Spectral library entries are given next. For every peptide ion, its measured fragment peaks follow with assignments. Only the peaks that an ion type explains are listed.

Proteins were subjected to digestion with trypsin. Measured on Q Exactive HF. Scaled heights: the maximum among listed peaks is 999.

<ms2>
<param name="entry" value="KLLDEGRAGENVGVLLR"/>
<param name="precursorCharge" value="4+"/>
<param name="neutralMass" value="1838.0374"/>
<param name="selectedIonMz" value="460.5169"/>
<mz>129.102 157.097 158.093 175.119 185.165 199.180 213.161 224.175 225.159 227.175 242.187 270.182 271.177 288.203 337.259 355.269 384.259 401.287 470.300 500.356 535.286 557.377 592.309 1069.566 1183.597</mz>
<height>651 47 63 360 33 97 28 53 41 57 77 78 140 249 43 58 67 745 66 301 39 999 117 27 28</height>
<annotation>"VG-CO internal" "VG internal" "y1-NH3" "y1" "VL-CO internal" "LL-CO internal" "VL internal" "b2-H2O" "b2-NH3" "LL internal" "b2" "GVL internal" "y2-NH3" "y2" "b3-H2O" "b3" "y3-NH3" "y3" "b4" "y4" "b10++" "y5" "b11++" "b10" "b11"</annotation>
</ms2>
Certainty: confident, 99%